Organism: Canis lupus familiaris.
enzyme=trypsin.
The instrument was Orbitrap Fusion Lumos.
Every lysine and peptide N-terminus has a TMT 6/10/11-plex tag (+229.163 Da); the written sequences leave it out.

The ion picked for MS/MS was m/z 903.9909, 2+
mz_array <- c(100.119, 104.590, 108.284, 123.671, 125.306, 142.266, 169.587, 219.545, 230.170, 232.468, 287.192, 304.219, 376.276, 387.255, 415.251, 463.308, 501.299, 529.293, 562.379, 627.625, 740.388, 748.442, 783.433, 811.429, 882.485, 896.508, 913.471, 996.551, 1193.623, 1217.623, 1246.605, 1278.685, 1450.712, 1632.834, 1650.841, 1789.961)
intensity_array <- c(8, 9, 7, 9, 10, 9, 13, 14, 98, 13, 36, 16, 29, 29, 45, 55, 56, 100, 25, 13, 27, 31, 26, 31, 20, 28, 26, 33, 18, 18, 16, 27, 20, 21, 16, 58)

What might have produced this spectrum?
GQNPNATFGEVSK
Estimated confidence: almost certain

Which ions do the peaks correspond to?
376.276 y1, 463.308 y2, 562.379 y3, 748.442 y5, 996.551 y7, 1278.685 y10, 287.192 b1, 415.251 b2, 529.293 b3, 740.388 b5, 811.429 b6, 387.255 a2, 501.299 a3, 783.433 a6, 230.170 cleaved tag

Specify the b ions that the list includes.
b1, b2, b3, b5 and b6.

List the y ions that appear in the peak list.
y1, y2, y3, y5, y7 and y10.

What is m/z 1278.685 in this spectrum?
m/z 1278.685: y10, the last 10 residues (PNATFGEVSK), charge 1+.